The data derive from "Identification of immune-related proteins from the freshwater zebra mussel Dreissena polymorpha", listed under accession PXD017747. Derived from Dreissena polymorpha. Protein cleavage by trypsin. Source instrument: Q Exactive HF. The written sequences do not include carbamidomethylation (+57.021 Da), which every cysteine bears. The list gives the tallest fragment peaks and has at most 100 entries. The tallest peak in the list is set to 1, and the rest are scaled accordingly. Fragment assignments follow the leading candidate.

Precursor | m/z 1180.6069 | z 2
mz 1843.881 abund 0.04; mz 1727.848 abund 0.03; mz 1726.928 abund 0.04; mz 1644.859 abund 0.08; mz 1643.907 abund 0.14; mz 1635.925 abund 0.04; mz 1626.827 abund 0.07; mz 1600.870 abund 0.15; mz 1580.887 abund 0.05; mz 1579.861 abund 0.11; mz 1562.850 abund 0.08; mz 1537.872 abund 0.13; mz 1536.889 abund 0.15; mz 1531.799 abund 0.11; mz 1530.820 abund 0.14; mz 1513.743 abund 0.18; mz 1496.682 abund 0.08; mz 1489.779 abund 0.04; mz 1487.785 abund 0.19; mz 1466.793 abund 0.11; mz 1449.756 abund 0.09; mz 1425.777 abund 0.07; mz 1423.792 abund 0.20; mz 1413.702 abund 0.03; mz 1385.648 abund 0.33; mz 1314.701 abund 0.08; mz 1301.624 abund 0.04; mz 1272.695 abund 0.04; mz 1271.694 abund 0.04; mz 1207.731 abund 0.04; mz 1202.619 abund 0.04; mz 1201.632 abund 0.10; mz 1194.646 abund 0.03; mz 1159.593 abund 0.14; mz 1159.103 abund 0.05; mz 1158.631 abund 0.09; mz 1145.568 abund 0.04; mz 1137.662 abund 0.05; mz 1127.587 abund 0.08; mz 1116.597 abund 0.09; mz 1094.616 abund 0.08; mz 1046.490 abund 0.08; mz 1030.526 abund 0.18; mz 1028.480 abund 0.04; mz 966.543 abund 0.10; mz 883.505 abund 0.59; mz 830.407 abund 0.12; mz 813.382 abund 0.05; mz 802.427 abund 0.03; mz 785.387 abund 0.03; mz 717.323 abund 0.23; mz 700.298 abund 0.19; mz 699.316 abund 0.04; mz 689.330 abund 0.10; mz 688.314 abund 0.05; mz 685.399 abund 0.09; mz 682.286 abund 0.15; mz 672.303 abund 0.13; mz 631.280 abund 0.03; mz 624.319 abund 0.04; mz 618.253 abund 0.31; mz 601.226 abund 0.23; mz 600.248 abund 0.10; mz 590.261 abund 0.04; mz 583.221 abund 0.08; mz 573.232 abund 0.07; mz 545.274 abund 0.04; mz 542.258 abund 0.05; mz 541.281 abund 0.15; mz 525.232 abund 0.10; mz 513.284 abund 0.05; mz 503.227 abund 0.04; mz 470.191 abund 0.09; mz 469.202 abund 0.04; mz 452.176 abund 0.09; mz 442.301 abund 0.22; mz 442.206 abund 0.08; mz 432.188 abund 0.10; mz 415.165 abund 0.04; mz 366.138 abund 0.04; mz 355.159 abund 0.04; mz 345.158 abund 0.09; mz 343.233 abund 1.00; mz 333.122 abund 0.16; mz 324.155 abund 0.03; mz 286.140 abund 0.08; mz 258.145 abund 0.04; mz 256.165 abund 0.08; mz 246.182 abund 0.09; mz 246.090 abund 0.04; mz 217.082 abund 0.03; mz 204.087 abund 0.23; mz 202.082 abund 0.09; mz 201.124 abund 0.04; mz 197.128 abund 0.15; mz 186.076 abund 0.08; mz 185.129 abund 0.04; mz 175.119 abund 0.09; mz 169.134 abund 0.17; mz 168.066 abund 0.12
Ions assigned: 343.233 -> y3, 883.505 -> y8, 618.253 -> b6, 601.226 -> b6-NH3, 717.323 -> b7, 442.301 -> y4, 700.298 -> b7-NH3, 1513.743 -> y13-NH3, 1030.526 -> y9, 169.134 -> internal VP-CO, 333.122 -> internal SNM, 197.128 -> internal VP, 1530.820 -> y13, 1643.907 -> y14, 830.407 -> b8, 1466.793 -> y13-CH4SO, 432.188 -> internal SNMV, 966.543 -> y9-CH4SO, 600.248 -> b6-H2O, 1201.632 -> y10, 689.330 -> a7, 345.158 -> internal NMV, 202.082 -> internal SN, 685.399 -> y6, 246.182 -> y2, 470.191 -> b5-NH3, 442.206 -> internal PTGW, 286.140 -> b3, 1046.490 -> b10, 1314.701 -> y11, 1425.777 -> y12-H2O, 1626.827 -> y14-NH3, 813.382 -> b8-NH3, 699.316 -> b7-H2O, 258.145 -> a3, 469.202 -> b5-H2O, 201.124 -> internal IS, 1028.480 -> b10-H2O, 590.261 -> a6, 246.090 -> internal NM, 355.159 -> b4-H2O, 217.082 -> internal SE, 1413.702 -> b13-CH4SO
ID: DGISNMVISEIK[+43.0058]M[+15.9949]PTGWVPVK, 90%
PTMs: carbamylation on K12 and oxidation on M13
Precursor error: +3.2 ppm
Cleavages seen: 12 of 20
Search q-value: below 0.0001
Protein match: Alpha-2-macroglobulin (DPMN_107739, A0A9D4K7I7)
Residues: 1509-1529